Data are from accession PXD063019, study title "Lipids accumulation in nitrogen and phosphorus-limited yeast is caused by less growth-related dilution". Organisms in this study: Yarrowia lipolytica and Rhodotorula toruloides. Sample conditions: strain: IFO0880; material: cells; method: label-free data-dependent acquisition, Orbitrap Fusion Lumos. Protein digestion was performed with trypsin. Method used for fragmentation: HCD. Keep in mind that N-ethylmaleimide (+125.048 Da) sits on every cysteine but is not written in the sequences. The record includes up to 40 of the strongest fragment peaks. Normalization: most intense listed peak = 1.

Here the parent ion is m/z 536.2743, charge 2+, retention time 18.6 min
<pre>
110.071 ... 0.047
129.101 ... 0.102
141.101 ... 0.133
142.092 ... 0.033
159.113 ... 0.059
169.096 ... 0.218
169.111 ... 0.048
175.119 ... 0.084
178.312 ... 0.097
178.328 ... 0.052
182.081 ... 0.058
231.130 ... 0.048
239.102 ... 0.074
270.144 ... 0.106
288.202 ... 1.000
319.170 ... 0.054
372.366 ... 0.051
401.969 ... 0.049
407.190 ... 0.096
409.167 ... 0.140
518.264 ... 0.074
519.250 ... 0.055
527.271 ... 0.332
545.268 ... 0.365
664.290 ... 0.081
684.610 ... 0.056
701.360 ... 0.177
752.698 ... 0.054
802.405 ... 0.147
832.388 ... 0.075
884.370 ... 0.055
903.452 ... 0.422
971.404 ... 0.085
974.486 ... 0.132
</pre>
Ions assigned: a2 (141.10); b2 (169.10); y1 (175.12); b3 (270.14); y3 (319.17); prec-H2O++ (527.27); y5 (545.27); y7 (701.36); y8 (802.41); y9 (903.45); y10 (974.49)
Suggested sequence: PATTGVPQ(+0.98)GSR - 98%
Theoretical neutral mass: 1070.5356 Da
Precursor mass error: -1.5 ppm
Explained intensity: 47%
Bonds covered: 7 of 10
Residues whose order the peaks leave open: G5-V6, P7-Q8, G9-S10